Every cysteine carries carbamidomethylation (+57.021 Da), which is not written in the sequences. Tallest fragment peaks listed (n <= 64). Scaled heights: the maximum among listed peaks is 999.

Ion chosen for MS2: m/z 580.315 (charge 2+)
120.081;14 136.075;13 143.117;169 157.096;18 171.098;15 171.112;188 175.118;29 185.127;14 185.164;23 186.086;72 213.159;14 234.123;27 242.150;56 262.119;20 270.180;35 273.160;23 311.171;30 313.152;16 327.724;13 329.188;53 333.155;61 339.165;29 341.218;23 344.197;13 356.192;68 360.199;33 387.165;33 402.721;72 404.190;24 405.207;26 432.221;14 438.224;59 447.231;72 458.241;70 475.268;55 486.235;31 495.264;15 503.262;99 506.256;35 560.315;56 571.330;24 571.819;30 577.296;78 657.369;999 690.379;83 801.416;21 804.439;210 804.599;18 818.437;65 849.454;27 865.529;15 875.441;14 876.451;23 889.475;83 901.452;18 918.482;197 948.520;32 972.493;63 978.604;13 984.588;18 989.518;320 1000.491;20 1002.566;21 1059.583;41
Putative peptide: AVANFPISGQR (99%)
Calculated monoisotopic mass: 1158.6146 Da
Intensity explained: 73%
Cleavages seen: 8 of 10
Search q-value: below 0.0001
Source protein: Fumarate hydratase class II (fumC, A0A0D8FX52)
Position in protein: 30-40
Protein's organism: Ferrimicrobium acidiphilum
Neutral mass: 1158.615 Da
Identified fragments: y6 (657.369), y9 (989.518), y7 (804.439), y8 (918.482), b2 (171.112), a2 (143.117), b5 (503.262), int(AN) (186.086), y7^2+ (402.721), y4 (447.231), b4 (356.192), y9-17 (972.493), int(ANF) (333.155), y5 (560.315), b3 (242.150), a5 (475.268), y6^2+ (329.188), y3 (360.199), b5-17 (486.235), y1 (175.118), b4-17 (339.165), int(NF-28) (234.123), int(NF) (262.119), y8-17 (901.452), y9^2+ (495.264), int(VANF) (432.221), F immonium (120.081)

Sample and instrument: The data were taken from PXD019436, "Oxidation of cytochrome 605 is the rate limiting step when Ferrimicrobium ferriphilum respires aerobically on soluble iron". The sample was sourced from Ferrimicrobium acidiphilum DSM 19497. Cleavage enzyme: trypsin. How were the spectra acquired? On Orbitrap Fusion, using HCD.